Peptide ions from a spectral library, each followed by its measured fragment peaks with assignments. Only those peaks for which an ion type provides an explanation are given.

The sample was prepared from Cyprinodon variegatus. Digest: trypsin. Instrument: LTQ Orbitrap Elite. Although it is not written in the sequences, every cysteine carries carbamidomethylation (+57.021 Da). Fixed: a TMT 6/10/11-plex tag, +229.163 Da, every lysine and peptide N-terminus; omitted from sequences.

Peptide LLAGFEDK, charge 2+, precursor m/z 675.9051
230.17/1.000 <whole tag>; 343.25/0.324 <b1>;
376.28/0.234 <y1>; 315.26/0.219 <a1>;
456.34/0.190 <b2>; 1350.80/0.176 <precursor>;
895.47/0.124 <y6>; 1008.56/0.106 <y7>;
824.43/0.104 <y5>; 527.38/0.090 <b3>;
975.53/0.075 <b7>; 584.40/0.074 <b4>;
491.30/0.073 <y2>; 620.34/0.058 <y3>;
703.47/0.051 <a5>; 731.46/0.039 <b5>;
428.34/0.033 <a2>; 767.42/0.031 <y4>
Estimated confidence: confident

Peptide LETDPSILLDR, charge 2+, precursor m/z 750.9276
813.48/1.000 <y7>; 688.37/0.537 <b4>;
230.17/0.430 <whole tag>; 175.12/0.355 <y1>;
872.46/0.230 <b6>; 1500.85/0.171 <precursor>;
298.18/0.127 <internal PSI>; 315.26/0.102 <a1>;
273.12/0.087 <y2-NH3>; 185.09/0.083 <internal PS>;
411.26/0.080 <internal PSIL>; 343.26/0.078 <b1>;
1029.55/0.070 <y9>; 472.30/0.061 <b2>;
854.44/0.060 <b6-H2O>; 213.09/0.050 <internal DP>;
985.54/0.048 <b7>
Estimated confidence: confident

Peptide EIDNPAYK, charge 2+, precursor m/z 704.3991
230.17/1.000 <whole tag>; 587.32/0.654 <b3>;
359.21/0.526 <b1>; 707.43/0.497 <y4>;
701.37/0.469 <b4>; 539.34/0.250 <y2>;
376.28/0.229 <y1>; 1407.80/0.222 <precursor>;
331.22/0.186 <a1>; 821.47/0.183 <y5>;
798.42/0.138 <b5>; 444.30/0.091 <a2>;
869.45/0.090 <b6>; 136.08/0.089 <immonium Y>;
841.47/0.074 <a6>; 695.39/0.069 <precursor-H2O^2+>
Estimated confidence: confident

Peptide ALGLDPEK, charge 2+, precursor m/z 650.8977
602.37/1.000 <y3>; 230.17/0.928 <whole tag>;
699.42/0.674 <b5>; 301.21/0.475 <b1>;
376.28/0.314 <y1>; 1300.79/0.299 <precursor>;
471.31/0.240 <b3>; 273.21/0.240 <a1>;
414.29/0.176 <b2>; 584.40/0.136 <b4>;
556.40/0.100 <a4>; 717.40/0.093 <y4>;
386.30/0.091 <a2>; 887.50/0.083 <y6>;
505.32/0.076 <y2>; 1000.59/0.050 <y7>;
925.52/0.032 <b7>
Estimated confidence: confident